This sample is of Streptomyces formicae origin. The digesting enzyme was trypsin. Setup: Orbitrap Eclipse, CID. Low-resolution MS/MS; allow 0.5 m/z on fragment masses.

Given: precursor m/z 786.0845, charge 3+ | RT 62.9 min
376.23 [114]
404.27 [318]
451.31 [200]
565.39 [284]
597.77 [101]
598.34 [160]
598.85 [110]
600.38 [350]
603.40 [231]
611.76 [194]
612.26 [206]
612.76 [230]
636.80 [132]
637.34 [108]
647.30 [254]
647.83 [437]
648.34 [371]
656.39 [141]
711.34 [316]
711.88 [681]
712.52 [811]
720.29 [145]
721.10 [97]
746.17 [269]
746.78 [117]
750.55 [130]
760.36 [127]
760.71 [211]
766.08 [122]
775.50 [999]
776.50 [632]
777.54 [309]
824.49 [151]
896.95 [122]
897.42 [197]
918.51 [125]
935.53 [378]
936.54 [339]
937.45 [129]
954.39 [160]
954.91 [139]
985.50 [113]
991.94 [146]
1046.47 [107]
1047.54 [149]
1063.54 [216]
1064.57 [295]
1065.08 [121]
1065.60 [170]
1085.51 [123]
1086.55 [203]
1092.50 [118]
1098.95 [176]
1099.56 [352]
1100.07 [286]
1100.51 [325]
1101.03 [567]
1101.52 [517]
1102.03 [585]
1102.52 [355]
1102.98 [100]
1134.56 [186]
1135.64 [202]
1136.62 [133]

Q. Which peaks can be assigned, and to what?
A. b1 at 376.23, y1 at 451.31, y2 at 565.39, b8²⁺ at 611.76, y8²⁺ at 636.80, b9²⁺ at 647.83, b10²⁺ or b4 at 711.34, y4 at 775.50, y4 13C at 776.50, b5 at 824.49, y5-NH3 at 918.51, y5 at 935.53, y6 at 1063.54, b7 at 1085.51, y7 at 1134.56

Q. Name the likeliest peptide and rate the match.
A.
1. (tmtpro)-AFSTIC(cam)THAQC(cam)PINK(tmtpro) (99%)

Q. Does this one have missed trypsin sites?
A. None were missed.

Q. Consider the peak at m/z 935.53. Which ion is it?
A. What appears at m/z 935.53 is y5, namely the last 5 residues (CPINK), charge 1+.

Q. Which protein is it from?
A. Cytochrome bc1 complex Rieske iron-sulfur subunit (KY5_1883c, A0A291Q583), residues 77 to 91.